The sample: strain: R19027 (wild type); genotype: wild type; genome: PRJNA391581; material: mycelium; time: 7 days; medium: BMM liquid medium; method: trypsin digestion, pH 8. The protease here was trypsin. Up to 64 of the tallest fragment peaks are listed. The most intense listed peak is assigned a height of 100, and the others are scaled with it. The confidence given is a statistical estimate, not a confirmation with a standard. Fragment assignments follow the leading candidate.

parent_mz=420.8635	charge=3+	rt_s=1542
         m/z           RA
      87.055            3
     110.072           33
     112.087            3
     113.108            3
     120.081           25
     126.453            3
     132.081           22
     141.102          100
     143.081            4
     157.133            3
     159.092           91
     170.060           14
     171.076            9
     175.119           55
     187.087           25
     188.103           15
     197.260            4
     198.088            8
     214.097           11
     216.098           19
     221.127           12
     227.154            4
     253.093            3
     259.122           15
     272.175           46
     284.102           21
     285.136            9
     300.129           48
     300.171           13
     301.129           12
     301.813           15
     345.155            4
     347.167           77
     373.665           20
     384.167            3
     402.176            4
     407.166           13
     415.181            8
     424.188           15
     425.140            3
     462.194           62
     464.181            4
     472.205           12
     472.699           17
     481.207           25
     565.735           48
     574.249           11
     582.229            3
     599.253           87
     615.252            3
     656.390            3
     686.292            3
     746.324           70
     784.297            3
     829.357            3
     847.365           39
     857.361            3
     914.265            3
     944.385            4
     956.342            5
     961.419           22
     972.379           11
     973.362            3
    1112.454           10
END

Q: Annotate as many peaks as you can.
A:
175.12	y1 +R
347.17	y3 +GD
462.19	y4 +D
599.25	y5 +H
300.13	y5(2+)
746.32	y6 +F
373.67	y6(2+)
847.37	y7 +T
424.19	y7(2+)
961.42	y8 +N
481.21	y8(2+)
574.25	y9(2+) +W
300.17	b2 +LW
582.23	y5-NH3
829.36	y7-H2O
944.39	y8-NH3
472.21	y8-H2O(2+)
472.70	y8-NH3(2+)
565.74	y9-NH3(2+)
272.18	a2
188.10	NT-CO internal
198.09	NT-H2O internal
216.10	NT internal
253.09	HD internal
285.14	FH internal
301.13	WN internal
384.17	WNT-H2O internal
402.18	WNT internal
425.14	HDGD internal
87.06	imm(N)
110.07	imm(H)
112.09	imm(R-NH3)
120.08	imm(F)
159.09	imm(W)

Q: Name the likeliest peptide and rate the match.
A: LWNTFHDGDR
Certainty: near certain, 99%

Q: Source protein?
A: NADP-dependent oxidoreductase domain-containing protein (SMACR_04649, A0A8S8ZGR5), residues 190 to 199.

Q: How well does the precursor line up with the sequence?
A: Calculated m/z 420.8634 implies an error of +0.3 ppm.